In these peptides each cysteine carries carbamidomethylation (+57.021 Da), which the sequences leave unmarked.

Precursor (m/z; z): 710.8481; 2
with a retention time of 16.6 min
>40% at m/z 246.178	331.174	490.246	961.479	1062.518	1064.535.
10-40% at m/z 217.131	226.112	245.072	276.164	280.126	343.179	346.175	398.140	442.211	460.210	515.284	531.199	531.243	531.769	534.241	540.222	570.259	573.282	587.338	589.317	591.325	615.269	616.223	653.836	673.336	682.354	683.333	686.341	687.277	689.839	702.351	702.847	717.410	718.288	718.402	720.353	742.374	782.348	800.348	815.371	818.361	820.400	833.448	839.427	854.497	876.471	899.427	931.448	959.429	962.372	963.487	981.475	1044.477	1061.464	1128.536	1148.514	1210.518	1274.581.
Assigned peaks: 246.178 (y2), 346.175 (PFT internal), 442.211 (b5-H2O), 460.210 (b5), 490.246 (y4), 531.769 (y9 2+), 589.317 (y5), 653.836 (y11 2+), 673.336 (y12-H2O 2+), 682.354 (y12 2+), 702.351 (parent-NH3 2+), 702.847 (parent-NH3 2+ isotope), 717.410 (y6), 815.371 (b8-NH3), 931.448 (b9), 961.479 (y8), 1062.518 (y9), 1274.581 (b12)
Proposed sequence: GGPFTEDKVEDVK
Probability: 0.99
PTMs: none
Elemental formula: C62H97N15O23
Precursor mass error: -4.6 ppm
Bond coverage: 9 of 12
From protein: Solute carrier family 15 member 4 (Slc15a4, Q91W98)
Organism: Mus musculus
Neutral mass: 1419.682 Da
Residues whose order the peaks leave open: P3-F4, E6-D7, E10-D11

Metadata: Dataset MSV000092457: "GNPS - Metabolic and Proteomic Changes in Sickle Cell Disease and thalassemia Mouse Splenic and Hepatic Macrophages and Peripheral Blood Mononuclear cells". Taxon: Mus musculus. Proteins were subjected to digestion with trypsin. MS used: timsTOF Pro 2.